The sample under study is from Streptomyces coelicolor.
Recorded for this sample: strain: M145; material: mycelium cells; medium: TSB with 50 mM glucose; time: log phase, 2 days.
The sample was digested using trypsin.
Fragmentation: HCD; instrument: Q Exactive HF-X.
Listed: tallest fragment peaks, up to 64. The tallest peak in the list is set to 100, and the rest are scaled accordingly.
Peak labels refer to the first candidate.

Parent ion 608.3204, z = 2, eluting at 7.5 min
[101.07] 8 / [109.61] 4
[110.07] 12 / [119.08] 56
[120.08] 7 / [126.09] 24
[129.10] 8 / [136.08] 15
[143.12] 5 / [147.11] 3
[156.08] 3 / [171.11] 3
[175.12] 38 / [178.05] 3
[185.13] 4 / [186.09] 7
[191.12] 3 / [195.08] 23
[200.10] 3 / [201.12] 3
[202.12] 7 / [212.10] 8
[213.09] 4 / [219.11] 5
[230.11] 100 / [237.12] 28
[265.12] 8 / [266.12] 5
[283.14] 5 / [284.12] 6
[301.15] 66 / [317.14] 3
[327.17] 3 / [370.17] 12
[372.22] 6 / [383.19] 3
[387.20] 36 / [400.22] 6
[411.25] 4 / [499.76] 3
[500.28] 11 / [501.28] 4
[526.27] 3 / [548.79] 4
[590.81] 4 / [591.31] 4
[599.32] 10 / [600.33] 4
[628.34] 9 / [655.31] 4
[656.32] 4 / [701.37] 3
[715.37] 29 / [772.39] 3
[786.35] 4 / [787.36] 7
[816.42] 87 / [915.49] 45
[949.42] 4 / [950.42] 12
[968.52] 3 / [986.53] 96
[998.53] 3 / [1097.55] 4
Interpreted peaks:
* 175.12 = y1 +R
* 387.20 = y3 +PD
* 500.28 = y4 +I
* 628.34 = y5 +Q
* 715.37 = y6 +S
* 816.42 = y7 +T
* 915.49 = y8 +V
* 986.53 = y9 +A
* 230.11 = b2 +TQ
* 301.15 = b3 +A
* 400.22 = b4 +V
* 370.17 = y3-NH3
* 968.52 = y9-H2O
* 1097.55 = y10-NH3
* 548.79 = y10-H2O++
* 212.10 = b2-H2O
* 213.09 = b2-NH3
* 283.14 = b3-H2O
* 284.12 = b3-NH3
* 383.19 = b4-NH3
* 202.12 = a2
* 372.22 = a4
* 143.12 = internal-AV-CO
* 171.11 = internal-AV
* 200.10 = internal-QA
* 201.12 = internal-VT
* 317.14 = internal-TSQ
* 101.07 = Q immonium
Candidate: TQAVTSQIPDR
Match confidence: almost certain, 99%
Lower-ranked matches: none
Mods: none
Chemical formula: C50H86N16O19
Theoretical neutral mass: 1214.6255 Da
Precursor error: +0.6 ppm
Intensity explained: 67%
Neutral mass: 1214.626 Da
Residues whose order the peaks leave open: T1-Q2, P9-D10